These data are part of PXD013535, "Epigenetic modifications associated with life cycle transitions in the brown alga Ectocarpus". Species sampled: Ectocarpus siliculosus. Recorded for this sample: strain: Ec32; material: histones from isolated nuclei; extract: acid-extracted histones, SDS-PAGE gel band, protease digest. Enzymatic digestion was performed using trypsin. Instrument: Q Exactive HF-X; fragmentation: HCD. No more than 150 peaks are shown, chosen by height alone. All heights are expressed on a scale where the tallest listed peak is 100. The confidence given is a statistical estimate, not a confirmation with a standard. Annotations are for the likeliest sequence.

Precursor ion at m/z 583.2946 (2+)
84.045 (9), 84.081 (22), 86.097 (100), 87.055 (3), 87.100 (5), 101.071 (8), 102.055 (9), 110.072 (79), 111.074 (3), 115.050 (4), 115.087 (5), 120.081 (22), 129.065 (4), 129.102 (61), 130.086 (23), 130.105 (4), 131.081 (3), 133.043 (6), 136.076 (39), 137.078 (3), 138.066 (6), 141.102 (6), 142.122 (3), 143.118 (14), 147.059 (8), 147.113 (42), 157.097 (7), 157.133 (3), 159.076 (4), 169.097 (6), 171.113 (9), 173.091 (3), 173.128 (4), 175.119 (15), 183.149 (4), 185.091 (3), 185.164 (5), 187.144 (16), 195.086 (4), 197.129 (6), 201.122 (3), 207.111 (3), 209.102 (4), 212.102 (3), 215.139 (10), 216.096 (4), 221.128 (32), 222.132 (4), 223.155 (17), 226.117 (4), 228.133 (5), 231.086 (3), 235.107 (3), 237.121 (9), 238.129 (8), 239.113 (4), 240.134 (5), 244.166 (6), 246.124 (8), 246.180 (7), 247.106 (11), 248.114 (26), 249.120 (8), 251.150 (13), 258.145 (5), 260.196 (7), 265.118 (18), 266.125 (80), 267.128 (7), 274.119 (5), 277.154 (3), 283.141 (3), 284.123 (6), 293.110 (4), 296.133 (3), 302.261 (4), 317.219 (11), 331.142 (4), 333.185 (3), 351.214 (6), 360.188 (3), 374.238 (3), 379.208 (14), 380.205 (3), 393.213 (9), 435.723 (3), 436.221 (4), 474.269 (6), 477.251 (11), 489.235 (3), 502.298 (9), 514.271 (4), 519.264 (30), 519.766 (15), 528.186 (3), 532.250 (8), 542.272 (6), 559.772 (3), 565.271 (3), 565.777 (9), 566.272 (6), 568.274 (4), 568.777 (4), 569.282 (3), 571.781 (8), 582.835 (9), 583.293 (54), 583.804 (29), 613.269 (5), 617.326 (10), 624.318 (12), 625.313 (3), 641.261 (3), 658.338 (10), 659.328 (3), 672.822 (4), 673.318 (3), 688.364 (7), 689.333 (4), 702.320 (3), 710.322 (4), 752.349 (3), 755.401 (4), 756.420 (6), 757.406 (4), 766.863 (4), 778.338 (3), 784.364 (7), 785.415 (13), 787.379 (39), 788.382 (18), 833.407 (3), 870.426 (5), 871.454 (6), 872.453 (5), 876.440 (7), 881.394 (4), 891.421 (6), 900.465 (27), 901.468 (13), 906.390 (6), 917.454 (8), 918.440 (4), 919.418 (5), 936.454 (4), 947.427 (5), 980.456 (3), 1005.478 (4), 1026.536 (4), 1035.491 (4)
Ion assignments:
84.081: K-NH3 immonium
86.097: L/I immonium
87.100: L/I immonium 13C
101.071: a2+
110.072: H immonium
111.074: H immonium 13C
120.081: F immonium
129.065: b2+
129.102: y1-H2O+
130.086: y1-NH3+
130.105: y1-H2O+ 13C
133.043: C(cam) immonium
136.076: Y immonium
137.078: Y immonium 13C
143.118: int. GL-CO
147.113: y1+
171.113: int. GL
209.102: int. AH
223.155: int. HI-CO
238.129: a3+
248.114: b3-H2O+
251.150: int. HI
260.196: y2+
266.125: b3+
267.128: b3+ 13C
277.154: int. IY
317.219: y3+
331.142: int. C[Carbamidomethyl]GL
351.214: a4+
379.208: b4+
477.251: y4+
519.264: y8++
519.766: y8++ 13C
542.272: b5+
583.293: precursor++
624.318: y5+
689.333: b6+
787.379: y6+
788.382: y6+ 13C
900.465: y7+
901.468: y7+ 13C
906.390: b8+
Putative peptide: GAHIYFC[Carbamidomethyl]GLK
Probability: 0.99
Modifications: carbamidomethylation on C7 | Chemical formula: C54H80N14O13S | Calculated mass: 1164.5750 Da | Backbone bonds with an ion: 8 of 9 | Residues the ladder does not order: G1-A2
Further peaks fit a co-eluting peptide: EYITTHGYPADGANLK, charge 3, m/z 583.95; its peaks: b2+ 293.110, y3+ 374.238, y5+ 502.298, y6+ 617.326, y7+ 688.364, y8+ 785.415